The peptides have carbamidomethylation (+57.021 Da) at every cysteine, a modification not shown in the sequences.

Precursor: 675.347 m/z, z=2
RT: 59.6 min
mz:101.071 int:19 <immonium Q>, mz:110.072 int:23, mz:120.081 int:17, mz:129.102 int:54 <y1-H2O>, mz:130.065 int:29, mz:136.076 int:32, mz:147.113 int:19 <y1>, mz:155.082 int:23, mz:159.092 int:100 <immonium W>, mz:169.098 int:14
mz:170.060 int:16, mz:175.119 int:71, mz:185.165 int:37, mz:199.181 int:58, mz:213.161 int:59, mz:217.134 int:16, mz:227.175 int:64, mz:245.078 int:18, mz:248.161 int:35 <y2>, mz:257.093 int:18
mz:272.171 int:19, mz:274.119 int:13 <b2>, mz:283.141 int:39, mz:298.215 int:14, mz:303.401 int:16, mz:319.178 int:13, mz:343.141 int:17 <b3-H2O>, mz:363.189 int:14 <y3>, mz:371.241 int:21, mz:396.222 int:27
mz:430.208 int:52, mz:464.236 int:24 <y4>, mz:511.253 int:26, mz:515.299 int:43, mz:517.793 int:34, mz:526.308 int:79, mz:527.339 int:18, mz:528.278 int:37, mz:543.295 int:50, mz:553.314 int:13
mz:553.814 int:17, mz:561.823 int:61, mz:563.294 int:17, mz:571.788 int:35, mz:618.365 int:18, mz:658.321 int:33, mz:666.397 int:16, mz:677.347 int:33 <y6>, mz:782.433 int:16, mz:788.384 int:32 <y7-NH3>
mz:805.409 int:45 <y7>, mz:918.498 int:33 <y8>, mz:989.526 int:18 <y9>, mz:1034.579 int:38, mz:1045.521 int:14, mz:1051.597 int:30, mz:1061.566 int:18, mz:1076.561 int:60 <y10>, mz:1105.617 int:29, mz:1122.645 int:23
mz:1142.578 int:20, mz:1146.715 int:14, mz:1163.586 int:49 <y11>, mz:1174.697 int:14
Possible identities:
#1 WSSAIQNVTDTK (confidence 0.90)
PTMs: none
Calculated mass: 1348.6623 Da
Explained intensity: 29%
Source protein: Unconventional myosin-X (MYO10, Q9HD67)
Position in protein: 1488-1499
Organism: Homo sapiens

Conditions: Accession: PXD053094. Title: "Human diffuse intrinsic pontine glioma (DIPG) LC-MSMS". Sample from Homo sapiens. Recorded for this sample: material: anti-Flag immunoprecipitate from whole-cell lysate; extract: Flag affinity pull-down, SDS-PAGE gel bands. The peptides result from digestion with trypsin. Instrument used: Q Exactive HF. Fragmentation used: HCD.